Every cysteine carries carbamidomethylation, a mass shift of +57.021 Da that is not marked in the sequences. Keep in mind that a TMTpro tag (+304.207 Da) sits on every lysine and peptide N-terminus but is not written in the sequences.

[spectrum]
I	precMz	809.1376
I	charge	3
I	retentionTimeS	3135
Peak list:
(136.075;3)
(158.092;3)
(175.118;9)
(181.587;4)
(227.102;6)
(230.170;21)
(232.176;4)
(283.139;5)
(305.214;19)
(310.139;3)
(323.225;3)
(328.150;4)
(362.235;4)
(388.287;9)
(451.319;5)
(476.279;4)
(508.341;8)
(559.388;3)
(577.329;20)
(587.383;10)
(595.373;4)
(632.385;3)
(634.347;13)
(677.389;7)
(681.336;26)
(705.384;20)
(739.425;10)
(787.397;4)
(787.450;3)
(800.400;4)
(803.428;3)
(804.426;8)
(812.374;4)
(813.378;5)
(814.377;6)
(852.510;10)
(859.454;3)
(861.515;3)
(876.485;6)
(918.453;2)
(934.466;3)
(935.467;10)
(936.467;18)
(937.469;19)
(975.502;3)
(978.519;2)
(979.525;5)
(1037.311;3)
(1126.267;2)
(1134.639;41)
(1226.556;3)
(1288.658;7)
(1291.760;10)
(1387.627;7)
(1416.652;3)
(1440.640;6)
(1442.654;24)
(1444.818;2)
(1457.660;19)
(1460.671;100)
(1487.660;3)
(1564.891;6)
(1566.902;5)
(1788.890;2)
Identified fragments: 451.319 is y1 +K | 508.341 is y2 +G | 595.373 is y3 +S | 739.425 is y5 +GS | 852.510 is y6 +L | 1134.639 is y9 +PGQ | 362.235 is b1 +G | 476.279 is b2 +N | 577.329 is b3 +T | 634.347 is b4 +G | 705.384 is b5 +A | 859.454 is b7 +PG | 1291.760 is b8 +K | 787.450 is b11++ +PGQ | 979.525 is b16-NH3++ | 677.389 is a5 | 283.139 is internal PGQ | 587.383 is internal PGK | 305.214 is intact tag
Suggested sequence: GNTGAPGKPGQLGSSGK (near certain)
Modifications: only the fixed ones
Elemental formula: C86[13C]21H180N24[15N]6O32
Calculated mass: 2424.3907 Da
Mass error: +0.1 ppm
Matched intensity: 34%
Bonds covered: 12 of 16
Protein: Collagen alpha-1(IX) chain (Col9a1, Q05722)
Position in protein: 589-605
Protein's organism: Mus musculus
Observed mass: 2424.391 Da
Order not fixed by the main ion series: P6-G7, P9-Q11, G13-S14

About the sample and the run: The biological source of the sample is Mus musculus. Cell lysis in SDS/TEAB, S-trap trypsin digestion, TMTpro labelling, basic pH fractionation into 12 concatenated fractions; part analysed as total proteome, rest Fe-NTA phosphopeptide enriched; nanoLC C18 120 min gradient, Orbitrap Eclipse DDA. Recorded for this sample: material: chondrocytes; extract: total protein (unenriched); fraction: 02. Digestion: trypsin.